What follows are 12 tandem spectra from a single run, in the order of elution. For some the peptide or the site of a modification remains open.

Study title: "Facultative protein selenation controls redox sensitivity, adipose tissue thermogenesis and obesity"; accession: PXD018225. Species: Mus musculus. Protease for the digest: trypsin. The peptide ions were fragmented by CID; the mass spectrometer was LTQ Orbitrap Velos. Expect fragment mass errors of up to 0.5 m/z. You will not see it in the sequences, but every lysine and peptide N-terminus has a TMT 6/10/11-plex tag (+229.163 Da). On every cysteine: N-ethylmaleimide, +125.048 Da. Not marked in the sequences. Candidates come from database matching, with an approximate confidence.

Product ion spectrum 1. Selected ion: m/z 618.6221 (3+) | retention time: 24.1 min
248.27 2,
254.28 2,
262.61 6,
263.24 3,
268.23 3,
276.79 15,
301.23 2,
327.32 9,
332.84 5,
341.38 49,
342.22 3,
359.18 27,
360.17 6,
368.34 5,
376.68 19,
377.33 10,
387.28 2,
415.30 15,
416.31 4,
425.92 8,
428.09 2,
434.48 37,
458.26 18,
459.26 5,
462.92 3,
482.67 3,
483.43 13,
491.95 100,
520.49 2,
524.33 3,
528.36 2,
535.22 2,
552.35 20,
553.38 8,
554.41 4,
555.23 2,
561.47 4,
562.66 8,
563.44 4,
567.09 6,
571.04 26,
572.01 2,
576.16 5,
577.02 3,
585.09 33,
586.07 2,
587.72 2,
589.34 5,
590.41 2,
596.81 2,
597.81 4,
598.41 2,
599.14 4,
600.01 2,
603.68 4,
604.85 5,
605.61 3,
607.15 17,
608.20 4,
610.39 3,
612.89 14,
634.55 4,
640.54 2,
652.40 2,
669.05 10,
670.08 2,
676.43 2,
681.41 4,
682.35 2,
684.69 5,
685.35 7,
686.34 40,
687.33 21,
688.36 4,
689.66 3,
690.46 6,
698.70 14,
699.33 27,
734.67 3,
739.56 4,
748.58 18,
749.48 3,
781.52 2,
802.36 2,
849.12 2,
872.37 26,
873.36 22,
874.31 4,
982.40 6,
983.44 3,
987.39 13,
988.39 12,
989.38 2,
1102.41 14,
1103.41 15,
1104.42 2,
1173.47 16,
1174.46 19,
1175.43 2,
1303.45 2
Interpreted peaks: y(3) (359.18), y(4) (458.26), y(5) (686.34), y(6) (872.37), y(7) (987.39), y(8) (1102.41), y(9) (1173.47), b(1) (301.23), b(2) (415.30), b(3) (552.35), b(3)(2+) (276.79), b(4) (681.41), b(4)(2+) (341.38), b(5)(2+) (376.68), b(6)(2+) (434.48), b(7) (982.40), b(7)(2+) (491.95), b(8)(2+) (585.09), b(9)(2+) (698.70), b(10)(2+) (748.58), b(3)-NH3 (535.22), a(2) (387.28), a(3) (524.33), precursor-H2O(3+) (612.89), y(3) M+1 (360.17), b(2) M+1 (416.31), y(4) M+1 (459.26), b(3) M+1 (553.38), b(4) M+1 (682.35), y(5) M+1 (687.33), b(7) M+1 (983.44)
Peptide call: ANHEADDWCVPSR, firm
Elemental formula: C76[13C]4H117N22[15N]O26S
Stretches of unproven order: P11-R13

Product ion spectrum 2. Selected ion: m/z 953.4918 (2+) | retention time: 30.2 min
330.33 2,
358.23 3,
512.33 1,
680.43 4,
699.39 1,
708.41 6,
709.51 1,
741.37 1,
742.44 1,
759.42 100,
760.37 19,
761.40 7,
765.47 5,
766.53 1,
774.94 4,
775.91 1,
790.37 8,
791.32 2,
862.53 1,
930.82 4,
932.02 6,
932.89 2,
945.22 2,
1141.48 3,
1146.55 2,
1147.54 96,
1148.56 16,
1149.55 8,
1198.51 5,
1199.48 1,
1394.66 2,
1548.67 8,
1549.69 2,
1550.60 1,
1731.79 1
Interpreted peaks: y(7) (759.42), y(11) (1141.48), y(12) (1198.51), y(16) (1548.67), y(16)(2+) (774.94), b(2) (358.23), b(4) (512.33), b(6) (708.41), b(7) (765.47), b(8) (862.53), b(11) (1147.54), y(7)-H2O (741.37), a(6) (680.43), b(6) M+1 (709.51), y(7) M+1 (760.37), b(7) M+1 (766.53), b(11) M+1 (1148.56), y(12) M+1 (1199.48), y(16) M+1 (1549.69)
Peptide call: GAPGPVGPP(+15.99)GDPGLMGER, good
Elemental formula: C79[13C]4H133N22[15N]O26S
Stretches of unproven order: G1-A2, P3-G4, P5-V6, P9-D11, P12-R18

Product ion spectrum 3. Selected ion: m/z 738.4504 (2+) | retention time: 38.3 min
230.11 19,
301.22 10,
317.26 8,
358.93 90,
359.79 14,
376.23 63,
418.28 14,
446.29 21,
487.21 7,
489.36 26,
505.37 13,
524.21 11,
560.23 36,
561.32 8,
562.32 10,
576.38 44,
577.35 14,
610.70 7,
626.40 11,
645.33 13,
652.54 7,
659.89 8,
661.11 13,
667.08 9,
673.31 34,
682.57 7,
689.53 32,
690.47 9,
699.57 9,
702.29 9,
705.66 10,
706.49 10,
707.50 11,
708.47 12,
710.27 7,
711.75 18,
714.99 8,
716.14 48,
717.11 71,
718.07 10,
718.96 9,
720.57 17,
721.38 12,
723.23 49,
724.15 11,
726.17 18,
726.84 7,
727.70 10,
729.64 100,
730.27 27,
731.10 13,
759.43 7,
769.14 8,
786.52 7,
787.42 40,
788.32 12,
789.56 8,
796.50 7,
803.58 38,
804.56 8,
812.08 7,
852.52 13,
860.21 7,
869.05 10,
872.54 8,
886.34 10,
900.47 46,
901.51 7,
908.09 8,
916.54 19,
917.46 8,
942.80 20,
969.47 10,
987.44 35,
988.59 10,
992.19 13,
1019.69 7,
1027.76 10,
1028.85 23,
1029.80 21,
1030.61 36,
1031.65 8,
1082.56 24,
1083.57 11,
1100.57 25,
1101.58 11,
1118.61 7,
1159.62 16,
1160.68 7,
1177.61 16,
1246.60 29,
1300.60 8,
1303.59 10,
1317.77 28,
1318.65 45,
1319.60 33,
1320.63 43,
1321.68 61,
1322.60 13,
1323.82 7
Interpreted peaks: y(1) (376.23), y(2) (489.36), y(3) (576.38), y(4) (689.53), y(5) (803.58), y(6) (916.54), y(7) (1030.61), y(8) (1159.62), b(1) (317.26), b(2) (446.29), b(3) (560.23), b(4) (673.31), b(5) (787.42), b(6) (900.47), b(7) (987.44), b(8) (1100.57), y(5)-NH3 (786.52), b(7)-H2O (969.47), b(8)-H2O (1082.56), a(2) (418.28), a(4) (645.33), a(5) (759.43), a(6) (872.54), precursor-H2O(2+) (729.64), b(3) M+1 (561.32), y(3) M+1 (577.35), y(4) M+1 (690.47), b(5) M+1 (788.32), y(5) M+1 (804.56), b(6) M+1 (901.51), y(6) M+1 (917.46), b(7) M+1 (988.59), y(7) M+1 (1031.65), b(8) M+1 (1101.58), y(8) M+1 (1160.68)
Peptide call: SENLNLSIK, firm
Elemental formula: C59[13C]8H116N14[15N]2O20
Stretches of unproven order: none

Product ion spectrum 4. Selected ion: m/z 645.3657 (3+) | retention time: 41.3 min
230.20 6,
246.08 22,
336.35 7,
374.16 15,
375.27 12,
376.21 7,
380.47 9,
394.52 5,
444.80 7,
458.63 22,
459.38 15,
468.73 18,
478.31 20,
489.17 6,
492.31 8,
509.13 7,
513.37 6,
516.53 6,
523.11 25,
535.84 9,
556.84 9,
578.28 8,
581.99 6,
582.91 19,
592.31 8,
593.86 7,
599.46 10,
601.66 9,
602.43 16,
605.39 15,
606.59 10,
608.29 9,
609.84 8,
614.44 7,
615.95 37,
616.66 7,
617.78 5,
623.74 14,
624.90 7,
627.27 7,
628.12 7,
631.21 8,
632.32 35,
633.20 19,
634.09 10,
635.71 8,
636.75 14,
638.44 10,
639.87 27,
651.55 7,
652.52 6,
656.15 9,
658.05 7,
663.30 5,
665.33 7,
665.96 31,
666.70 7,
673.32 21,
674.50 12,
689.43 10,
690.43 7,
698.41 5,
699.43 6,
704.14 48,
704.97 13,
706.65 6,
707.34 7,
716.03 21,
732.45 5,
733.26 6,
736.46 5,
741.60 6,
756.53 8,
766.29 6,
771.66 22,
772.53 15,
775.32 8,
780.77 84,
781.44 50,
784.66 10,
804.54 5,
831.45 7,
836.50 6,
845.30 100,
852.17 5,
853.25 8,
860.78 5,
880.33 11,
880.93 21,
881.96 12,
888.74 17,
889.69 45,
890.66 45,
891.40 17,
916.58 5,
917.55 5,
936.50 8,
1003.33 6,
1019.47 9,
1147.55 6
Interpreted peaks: y(2) (246.08), y(5) (605.39), y(6) (704.14), y(9) (1147.55), y(10)(2+) (631.21), b(4) (916.58), b(5)(2+) (523.11), b(6)(2+) (615.95), b(8)(2+) (716.03), b(9)(2+) (780.77), b(10)(2+) (845.30), b(11)(2+) (880.93), y(6) M+1 (704.97)
Peptide call: KSLEQWVTEEAR, firm
Elemental formula: C80[13C]8H142N20[15N]2O26
Stretches of unproven order: K1-S2

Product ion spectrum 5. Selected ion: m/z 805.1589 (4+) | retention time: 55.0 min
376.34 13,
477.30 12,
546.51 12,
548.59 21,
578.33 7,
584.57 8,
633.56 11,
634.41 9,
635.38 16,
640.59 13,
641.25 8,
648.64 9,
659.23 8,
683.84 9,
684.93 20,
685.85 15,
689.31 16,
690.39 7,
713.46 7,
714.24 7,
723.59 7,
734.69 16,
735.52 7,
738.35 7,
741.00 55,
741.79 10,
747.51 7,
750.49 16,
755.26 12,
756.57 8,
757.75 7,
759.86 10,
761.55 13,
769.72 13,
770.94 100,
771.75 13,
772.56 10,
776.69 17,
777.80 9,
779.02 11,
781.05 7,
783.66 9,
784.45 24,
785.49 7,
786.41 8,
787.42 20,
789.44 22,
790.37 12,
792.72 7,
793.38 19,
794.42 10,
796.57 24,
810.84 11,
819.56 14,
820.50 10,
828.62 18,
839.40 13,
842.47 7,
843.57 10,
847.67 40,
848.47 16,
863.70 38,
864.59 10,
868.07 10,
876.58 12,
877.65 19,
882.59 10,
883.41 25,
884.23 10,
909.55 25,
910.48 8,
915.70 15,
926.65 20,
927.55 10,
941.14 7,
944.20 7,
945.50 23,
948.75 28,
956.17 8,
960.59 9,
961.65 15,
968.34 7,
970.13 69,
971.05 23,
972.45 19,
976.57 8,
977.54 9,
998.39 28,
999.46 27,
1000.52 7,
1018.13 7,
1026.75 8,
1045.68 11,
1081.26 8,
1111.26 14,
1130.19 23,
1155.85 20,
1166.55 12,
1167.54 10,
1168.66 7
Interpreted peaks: y(15)(2+) (847.67), y(17)(2+) (926.65), y(18)(2+) (970.13), y(19)(2+) (1026.75), y(21)(3+) (741.00), b(4) (784.45), b(5) (883.41), b(6) (998.39), b(8) (1166.55), b(20)(2+) (1155.85), b(4) M+1 (785.49), b(5) M+1 (884.23), b(8) M+1 (1167.54)
Peptide call: YM(+15.99)MIVDPAISSAGPAGSYRPYDEGLRR, tentative or YMM(+15.99)IVDPAISSAGPAGSYRPYDEGLRR, tentative
Localization is not certain.

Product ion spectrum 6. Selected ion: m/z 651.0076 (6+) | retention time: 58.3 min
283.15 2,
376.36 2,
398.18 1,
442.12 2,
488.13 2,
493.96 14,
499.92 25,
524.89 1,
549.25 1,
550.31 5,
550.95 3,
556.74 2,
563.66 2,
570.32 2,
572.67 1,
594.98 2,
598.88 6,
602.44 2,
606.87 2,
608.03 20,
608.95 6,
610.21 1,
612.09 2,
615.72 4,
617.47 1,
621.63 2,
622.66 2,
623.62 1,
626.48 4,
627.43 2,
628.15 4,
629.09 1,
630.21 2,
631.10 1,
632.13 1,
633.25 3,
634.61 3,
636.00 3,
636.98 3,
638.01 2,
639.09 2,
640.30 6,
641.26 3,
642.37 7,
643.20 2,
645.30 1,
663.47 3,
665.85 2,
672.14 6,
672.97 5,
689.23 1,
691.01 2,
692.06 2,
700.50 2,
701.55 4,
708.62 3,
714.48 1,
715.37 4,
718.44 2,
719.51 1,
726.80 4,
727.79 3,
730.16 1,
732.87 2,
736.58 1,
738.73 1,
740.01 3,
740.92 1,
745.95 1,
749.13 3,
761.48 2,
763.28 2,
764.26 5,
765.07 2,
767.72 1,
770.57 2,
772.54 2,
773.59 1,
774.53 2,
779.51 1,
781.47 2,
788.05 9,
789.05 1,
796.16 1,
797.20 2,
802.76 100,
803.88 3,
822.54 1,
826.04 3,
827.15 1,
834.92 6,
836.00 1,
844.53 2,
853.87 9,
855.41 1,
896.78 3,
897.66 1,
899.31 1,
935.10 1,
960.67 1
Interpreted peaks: y(1) (376.36), y(6)(2+) (499.92), y(8)(2+) (608.03), b(10)(2+) (788.05), b(17)(3+) (802.76), b(19)(3+) (853.87)
Peptide call: FKLEAPDADELPRSDFDPGQDTYQHPPK, good
Elemental formula: C167[13C]12H269N40[15N]3O54
Stretches of unproven order: F1-E10, L11-D17, P18-G19, D21-T22, Y23-P27

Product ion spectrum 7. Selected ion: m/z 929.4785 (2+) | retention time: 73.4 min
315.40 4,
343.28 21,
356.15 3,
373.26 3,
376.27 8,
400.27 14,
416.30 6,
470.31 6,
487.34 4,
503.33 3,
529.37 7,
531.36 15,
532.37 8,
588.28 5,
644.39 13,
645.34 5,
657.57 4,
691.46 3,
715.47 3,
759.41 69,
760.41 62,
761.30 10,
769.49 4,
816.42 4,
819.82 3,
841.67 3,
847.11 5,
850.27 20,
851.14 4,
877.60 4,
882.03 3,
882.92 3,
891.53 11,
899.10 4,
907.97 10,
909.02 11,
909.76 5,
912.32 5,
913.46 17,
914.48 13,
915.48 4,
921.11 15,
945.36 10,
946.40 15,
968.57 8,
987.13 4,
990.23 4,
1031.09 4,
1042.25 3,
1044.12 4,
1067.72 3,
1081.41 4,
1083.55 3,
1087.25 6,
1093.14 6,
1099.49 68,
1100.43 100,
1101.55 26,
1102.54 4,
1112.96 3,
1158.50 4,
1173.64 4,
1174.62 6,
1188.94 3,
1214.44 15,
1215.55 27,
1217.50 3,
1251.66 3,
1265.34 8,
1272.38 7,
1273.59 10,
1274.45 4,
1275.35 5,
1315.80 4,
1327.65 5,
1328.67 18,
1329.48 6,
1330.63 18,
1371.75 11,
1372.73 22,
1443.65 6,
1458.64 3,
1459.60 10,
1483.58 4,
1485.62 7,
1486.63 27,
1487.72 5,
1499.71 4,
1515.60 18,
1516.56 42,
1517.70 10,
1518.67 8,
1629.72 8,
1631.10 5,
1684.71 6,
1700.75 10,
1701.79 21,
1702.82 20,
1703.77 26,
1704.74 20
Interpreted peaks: y(3) (373.26), y(4) (487.34), y(7) (913.46), y(9) (1099.49), y(10) (1214.44), y(11) (1327.65), y(12) (1458.64), y(13) (1515.60), b(1) (343.28), b(2) (400.27), b(3) (531.36), b(4) (644.39), b(5) (759.41), b(6) (816.42), b(7) (945.36), b(8) (1173.64), b(10) (1371.75), b(11) (1485.62), y(3)-NH3 (356.15), y(4)-NH3 (470.31), y(9)-H2O (1081.41), a(3) (503.33), b(4) M+1 (645.34)
Peptide call: IGMIDGECVVNPTR, firm
Elemental formula: C76[13C]4H133N20[15N]O25S2
Stretches of unproven order: P12-R14

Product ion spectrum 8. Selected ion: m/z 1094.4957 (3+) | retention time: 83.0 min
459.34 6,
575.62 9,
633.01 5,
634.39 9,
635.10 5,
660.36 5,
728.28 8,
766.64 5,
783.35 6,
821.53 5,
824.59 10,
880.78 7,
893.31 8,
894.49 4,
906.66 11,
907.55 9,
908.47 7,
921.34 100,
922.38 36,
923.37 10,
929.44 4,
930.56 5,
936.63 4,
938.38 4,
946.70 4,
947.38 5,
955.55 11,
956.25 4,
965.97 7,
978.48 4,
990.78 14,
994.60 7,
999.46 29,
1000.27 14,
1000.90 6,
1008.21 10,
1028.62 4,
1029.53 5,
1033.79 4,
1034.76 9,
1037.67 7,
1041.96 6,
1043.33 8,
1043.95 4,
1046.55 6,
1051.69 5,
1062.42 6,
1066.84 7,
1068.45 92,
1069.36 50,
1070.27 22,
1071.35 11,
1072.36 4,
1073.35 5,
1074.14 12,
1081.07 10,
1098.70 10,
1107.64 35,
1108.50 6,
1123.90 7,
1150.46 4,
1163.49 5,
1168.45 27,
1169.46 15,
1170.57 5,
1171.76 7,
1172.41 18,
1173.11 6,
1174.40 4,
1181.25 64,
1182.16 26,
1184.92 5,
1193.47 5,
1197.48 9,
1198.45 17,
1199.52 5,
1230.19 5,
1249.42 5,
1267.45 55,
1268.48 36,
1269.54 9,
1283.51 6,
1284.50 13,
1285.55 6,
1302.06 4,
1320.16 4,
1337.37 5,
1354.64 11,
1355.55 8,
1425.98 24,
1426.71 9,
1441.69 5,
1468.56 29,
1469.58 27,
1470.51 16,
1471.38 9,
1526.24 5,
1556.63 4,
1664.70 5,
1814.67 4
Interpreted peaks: y(8) (921.34), y(9) (1068.45), y(10) (1197.48), y(11) (1284.50), y(13) (1470.51), y(18)(2+) (1008.21), b(9) (1168.45), b(10) (1267.45), b(10)(2+) (634.39), b(11) (1354.64), b(12) (1468.56), b(14) (1664.70), b(15)(2+) (906.66), b(19)(2+) (1107.64), b(20)(2+) (1181.25), b(24)(2+) (1425.98), b(9)-H2O (1150.46), b(10)-H2O (1249.42), b(19)-H2O(2+) (1098.70), y(8) M+1 (922.38), y(9) M+1 (1069.36), b(9) M+1 (1169.46), b(10) M+1 (1268.48), y(11) M+1 (1285.55), b(12) M+1 (1469.58), y(13) M+1 (1471.38)
Peptide call: GSQMSTDTMVSNPVFDASEFPDNYEAGR, firm
Elemental formula: C136[13C]4H210N35[15N]O51S2
Stretches of unproven order: G1-M9, P13-V14, D16-A17, P21-Y24, E25-R28

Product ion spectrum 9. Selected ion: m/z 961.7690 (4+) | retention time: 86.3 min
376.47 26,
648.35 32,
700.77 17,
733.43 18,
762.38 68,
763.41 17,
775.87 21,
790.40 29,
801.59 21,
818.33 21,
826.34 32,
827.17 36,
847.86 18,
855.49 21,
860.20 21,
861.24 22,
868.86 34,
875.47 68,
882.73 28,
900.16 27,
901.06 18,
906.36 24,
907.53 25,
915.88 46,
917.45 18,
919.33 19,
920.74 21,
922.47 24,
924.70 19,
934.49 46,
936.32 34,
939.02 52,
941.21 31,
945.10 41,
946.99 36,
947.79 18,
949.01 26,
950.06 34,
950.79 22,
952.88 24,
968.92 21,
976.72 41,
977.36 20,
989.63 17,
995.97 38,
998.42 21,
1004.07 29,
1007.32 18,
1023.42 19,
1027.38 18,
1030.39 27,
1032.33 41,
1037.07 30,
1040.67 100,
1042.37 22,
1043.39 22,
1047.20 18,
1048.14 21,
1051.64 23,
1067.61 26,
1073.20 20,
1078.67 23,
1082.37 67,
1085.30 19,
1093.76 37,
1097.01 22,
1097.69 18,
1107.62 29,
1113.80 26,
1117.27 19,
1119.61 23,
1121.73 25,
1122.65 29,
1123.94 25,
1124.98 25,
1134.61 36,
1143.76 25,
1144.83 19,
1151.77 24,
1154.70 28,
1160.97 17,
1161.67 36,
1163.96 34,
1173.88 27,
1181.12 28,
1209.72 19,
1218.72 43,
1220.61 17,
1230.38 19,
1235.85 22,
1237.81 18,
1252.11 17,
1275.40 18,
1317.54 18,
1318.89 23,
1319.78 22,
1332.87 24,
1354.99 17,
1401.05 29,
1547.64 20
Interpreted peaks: y(1) (376.47), y(12)(2+) (875.47), y(14)(2+) (976.72), y(15)(2+) (1040.67), y(16)(2+) (1097.01), y(18)(2+) (1218.72), y(19)(2+) (1275.40), y(20)(2+) (1332.87), y(21)(3+) (934.49), b(6) (801.59), b(10)(2+) (648.35), b(12)(2+) (762.38), b(13)(2+) (826.34), b(15)(2+) (946.99), b(17)(2+) (1048.14), y(2) or y(9)(2+) (733.43)
Peptide call: SGLSQVNQHDIDQLQSDAVNAFGESLQKK, firm
Elemental formula: C157[13C]12H274N43[15N]3O55
Stretches of unproven order: S1-V6, N7-Q8, S16-D17, A18-K28

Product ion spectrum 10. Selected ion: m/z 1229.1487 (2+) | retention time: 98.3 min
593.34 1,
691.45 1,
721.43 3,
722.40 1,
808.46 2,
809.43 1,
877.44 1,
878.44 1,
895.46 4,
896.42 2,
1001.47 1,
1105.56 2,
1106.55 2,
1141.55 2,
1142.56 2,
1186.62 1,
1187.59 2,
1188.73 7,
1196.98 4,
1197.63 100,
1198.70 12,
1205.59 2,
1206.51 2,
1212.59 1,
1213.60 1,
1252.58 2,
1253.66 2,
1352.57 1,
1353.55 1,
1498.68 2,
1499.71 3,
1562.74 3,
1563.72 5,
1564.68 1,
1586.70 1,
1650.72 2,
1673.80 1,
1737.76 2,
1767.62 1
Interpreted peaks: y(4) (691.45), y(11) (1562.74), b(3) (593.34), b(4) (721.43), b(5) (808.46), b(6) (895.46), b(8) (1105.56), b(9) (1252.58), y(8)-H2O (1187.59), b(6)-H2O (877.44), b(4) M+1 (722.40), b(5) M+1 (809.43), b(6) M+1 (896.42), b(8) M+1 (1106.55)
Peptide call: SIYQSSPLFGM(+15.99)YFSVEK, good
Elemental formula: C109[13C]8H175N21[15N]2O32S
Stretches of unproven order: S1-Y3, P7-L8, G10-F13, S14-K17

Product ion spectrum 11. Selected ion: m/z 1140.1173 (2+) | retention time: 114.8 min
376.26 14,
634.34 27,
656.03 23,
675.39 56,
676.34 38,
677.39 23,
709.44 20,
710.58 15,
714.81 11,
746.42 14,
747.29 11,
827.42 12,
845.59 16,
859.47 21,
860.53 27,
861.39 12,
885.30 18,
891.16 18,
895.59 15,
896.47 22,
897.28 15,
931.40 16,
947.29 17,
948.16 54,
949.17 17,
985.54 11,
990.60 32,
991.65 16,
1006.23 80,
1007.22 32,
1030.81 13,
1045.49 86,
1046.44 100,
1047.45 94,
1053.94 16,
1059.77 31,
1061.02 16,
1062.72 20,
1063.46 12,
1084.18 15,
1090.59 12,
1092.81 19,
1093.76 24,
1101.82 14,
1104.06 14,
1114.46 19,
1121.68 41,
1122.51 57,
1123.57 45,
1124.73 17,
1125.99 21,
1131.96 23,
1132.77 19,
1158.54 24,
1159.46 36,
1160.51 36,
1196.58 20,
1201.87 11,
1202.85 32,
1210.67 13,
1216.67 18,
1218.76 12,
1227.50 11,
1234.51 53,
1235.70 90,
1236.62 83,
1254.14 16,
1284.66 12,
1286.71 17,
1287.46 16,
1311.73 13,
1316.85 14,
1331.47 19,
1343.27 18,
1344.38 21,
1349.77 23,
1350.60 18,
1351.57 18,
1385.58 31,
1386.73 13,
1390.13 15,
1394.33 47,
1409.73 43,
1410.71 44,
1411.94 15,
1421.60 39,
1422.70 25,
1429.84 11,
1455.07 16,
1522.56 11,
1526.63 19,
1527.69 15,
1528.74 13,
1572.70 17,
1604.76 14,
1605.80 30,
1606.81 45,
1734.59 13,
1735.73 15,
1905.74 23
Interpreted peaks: y(1) (376.26), y(4) (709.44), y(5) (895.59), y(7) (1121.68), y(8) (1234.51), y(9) (1349.77), y(12) (1604.76), y(13)(2+) (860.53), b(4) (675.39), b(5) (746.42), b(6) (859.47), b(8) (1045.49), b(9) (1158.54), y(8)-H2O (1216.67), y(9) M+1 (1350.60)
Peptide call: AMQDALADLPEWYGIK, firm
Elemental formula: C99[13C]8H165N21[15N]2O29S
Stretches of unproven order: A1-Q3, P10-E11, Y13-I15

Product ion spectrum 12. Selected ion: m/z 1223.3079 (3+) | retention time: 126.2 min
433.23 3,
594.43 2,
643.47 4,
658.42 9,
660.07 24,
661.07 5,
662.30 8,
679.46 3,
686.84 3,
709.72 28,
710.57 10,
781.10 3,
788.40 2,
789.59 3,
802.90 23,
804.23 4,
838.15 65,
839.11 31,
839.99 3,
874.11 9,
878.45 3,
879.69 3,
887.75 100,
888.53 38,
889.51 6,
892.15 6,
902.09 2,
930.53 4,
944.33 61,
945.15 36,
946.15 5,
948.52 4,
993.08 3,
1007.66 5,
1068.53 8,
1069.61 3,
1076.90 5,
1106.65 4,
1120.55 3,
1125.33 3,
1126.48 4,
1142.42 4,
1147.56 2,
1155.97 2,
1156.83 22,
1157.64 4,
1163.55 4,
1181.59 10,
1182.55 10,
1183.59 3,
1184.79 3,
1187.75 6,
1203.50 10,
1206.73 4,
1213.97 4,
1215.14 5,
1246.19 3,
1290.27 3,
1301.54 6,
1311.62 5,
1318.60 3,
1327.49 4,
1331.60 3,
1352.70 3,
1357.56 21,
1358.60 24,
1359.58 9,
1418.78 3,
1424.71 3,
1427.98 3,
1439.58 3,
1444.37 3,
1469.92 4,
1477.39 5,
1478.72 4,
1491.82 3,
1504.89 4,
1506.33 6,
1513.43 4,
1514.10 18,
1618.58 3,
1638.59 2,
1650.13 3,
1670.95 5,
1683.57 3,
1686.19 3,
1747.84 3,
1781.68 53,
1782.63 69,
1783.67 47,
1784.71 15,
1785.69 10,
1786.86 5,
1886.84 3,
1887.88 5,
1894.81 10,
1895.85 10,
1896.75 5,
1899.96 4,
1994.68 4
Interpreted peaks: y(3) (433.23), y(8) (944.33), y(12) (1357.56), y(15) (1781.68), y(16) (1894.81), b(4) (658.42), b(8) (1068.53), b(9) (1181.59), b(10) (1318.60), b(10)(2+) (660.07), b(11)(2+) (709.72), b(12)(2+) (802.90), b(13)(2+) (838.15), b(14)(2+) (887.75), b(17)(2+) (1106.65), b(18)(2+) (1155.97), b(25)(2+) (1513.43), y(13)-NH3 (1439.58), b(9)-H2O (1163.55), y(8) M+1 (945.15), b(8) M+1 (1069.61), b(9) M+1 (1182.55), y(15) M+1 (1782.63), y(16) M+1 (1895.85)
Peptide call: VTVEPSPELHVWAVLPCVPQTSETAPLEER, firm
Elemental formula: C162[13C]4H260N39[15N]O51S
Stretches of unproven order: V1-E4, P5-E8, P16-C17, P19-S22, E23-A25, P26-L27, E28-R30